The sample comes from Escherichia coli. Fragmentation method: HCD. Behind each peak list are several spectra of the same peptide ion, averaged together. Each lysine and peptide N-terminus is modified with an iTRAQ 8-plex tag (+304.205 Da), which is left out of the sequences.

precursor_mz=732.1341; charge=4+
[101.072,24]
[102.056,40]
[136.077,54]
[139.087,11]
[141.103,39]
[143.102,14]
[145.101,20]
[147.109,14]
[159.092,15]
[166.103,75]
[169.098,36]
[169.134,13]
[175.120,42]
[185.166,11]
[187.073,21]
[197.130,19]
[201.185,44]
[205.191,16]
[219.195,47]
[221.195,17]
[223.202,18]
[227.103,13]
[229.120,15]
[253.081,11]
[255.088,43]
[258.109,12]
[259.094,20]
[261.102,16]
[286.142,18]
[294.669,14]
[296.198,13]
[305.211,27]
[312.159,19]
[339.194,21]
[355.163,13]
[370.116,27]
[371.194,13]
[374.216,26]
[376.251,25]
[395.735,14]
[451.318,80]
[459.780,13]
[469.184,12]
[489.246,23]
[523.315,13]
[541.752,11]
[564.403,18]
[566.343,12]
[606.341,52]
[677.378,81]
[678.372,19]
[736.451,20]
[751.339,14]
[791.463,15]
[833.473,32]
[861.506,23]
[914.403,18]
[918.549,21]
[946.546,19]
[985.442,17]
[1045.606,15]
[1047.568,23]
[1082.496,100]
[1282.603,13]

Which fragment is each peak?
y9+ 1082.496
b4+ 677.378
Imm-Y 136.077
b3+ 606.341
y1+ 175.120
Imm-E 102.056
whole tag 305.211
y3+ 374.216
b1+ 376.251
Imm-Q 101.072
b8+ 1047.568
y4+ 489.246
b6+ 861.506
b4+ isotope 678.372
internal-LDG 286.142
y7+ 914.403
y8+ 985.442
y6+ 751.339
y11+ 1282.603
internal-LAGE 371.194
internal-AGE 258.109
y9++ 541.752

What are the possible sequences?
ATEALAGELDGVVITVPAYFDDAQR
ID confidence: 99%
Not ruled out: none close